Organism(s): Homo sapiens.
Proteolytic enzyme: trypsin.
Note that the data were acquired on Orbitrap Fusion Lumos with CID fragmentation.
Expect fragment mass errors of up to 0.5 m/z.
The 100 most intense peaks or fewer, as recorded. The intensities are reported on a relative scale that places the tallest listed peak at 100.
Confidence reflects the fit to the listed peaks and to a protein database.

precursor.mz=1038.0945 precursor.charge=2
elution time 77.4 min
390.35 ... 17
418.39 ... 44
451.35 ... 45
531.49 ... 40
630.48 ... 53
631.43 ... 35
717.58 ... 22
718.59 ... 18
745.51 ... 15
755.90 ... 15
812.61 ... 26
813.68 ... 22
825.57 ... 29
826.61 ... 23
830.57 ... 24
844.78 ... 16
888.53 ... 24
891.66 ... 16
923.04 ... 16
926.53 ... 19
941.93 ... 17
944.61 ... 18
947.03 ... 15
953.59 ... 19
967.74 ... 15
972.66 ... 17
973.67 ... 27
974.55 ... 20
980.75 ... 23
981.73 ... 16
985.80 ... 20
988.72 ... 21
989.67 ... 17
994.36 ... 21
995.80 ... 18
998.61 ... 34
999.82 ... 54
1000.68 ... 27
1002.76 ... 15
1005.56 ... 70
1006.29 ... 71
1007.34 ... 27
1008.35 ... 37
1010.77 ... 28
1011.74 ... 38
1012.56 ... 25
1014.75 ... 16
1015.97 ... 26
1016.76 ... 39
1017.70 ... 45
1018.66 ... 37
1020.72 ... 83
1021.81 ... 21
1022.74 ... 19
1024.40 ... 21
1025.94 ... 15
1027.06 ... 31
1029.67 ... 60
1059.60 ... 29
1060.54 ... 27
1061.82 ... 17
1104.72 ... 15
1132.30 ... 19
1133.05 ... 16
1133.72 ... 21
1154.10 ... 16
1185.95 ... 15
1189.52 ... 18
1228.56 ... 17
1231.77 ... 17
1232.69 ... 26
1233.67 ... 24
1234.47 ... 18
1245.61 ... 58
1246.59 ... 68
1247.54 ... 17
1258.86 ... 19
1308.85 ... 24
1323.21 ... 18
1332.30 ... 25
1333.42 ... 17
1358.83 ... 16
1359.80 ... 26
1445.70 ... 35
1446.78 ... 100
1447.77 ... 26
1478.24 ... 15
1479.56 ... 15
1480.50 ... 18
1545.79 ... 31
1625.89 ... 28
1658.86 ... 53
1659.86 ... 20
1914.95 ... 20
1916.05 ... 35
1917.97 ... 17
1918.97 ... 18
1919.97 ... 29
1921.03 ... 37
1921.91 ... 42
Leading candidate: [+304.2071]-ILVSIGESFGTSEK[+304.2071]
Reliability: secure, 99%
Elemental formula: C81[13C]14H157N17[15N]4O29 | Monoisotopic mass: 2074.1807 Da | Mass error: -3.0 ppm | Intensity explained: 22% | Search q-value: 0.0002 | Precursor neutral mass: 2074.174 Da
Fragment matches:
- 1245.61: y(9)+
- 630.48: b(3)+
- 451.35: y(1)+
- 418.39: b(1)+
- 531.49: b(2)+
- 1016.76: b(7)+
- 1445.70: y(11)+
- 998.61: b(7)-H2O+
- 825.57: y(5)+
- 1059.60: y(7)+
- 1232.69: b(9)-H2O+
- 812.61: b(5)-H2O+
- 830.57: b(5)+
- 1233.67: b(9)-H2O+ isotope
- 717.58: b(4)+
- 390.35: a(1)+
- 1228.56: y(9)-NH3+
- 972.66: y(6)+
- 1358.83: y(10)+